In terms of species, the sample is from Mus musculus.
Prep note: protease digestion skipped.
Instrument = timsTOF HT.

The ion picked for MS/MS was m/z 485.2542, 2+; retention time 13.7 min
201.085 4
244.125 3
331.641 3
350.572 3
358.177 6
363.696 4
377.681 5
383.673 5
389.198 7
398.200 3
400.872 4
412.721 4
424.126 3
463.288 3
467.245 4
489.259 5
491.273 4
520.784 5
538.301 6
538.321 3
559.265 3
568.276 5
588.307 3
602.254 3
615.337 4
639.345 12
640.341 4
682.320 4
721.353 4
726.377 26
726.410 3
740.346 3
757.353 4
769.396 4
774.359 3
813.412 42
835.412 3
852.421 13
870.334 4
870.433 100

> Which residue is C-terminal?
Leucine or isoleucine [L/I].

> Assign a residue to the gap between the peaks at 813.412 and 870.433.
Delta = 57.021; match: glycine (G) (residue mass 57.021).

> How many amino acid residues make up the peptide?
9 amino acid residues.

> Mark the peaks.
244.125 = b3, 363.696 = y6²⁺, 398.200 = y7-H2O²⁺, 538.301 = y4, 588.307 = b6, 639.345 = y5, 726.377 = y6, 813.412 = y7, 852.421 = y8-H2O, 870.433 = y8

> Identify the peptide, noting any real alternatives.
VGSSTRYSL, 0.99

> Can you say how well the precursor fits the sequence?
Calculation gives m/z 485.2536, hence an error of +1.2 ppm.

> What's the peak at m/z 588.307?
m/z 588.307 is due to b6, that is, the first 6 residues (VGSSTR), charge 1+.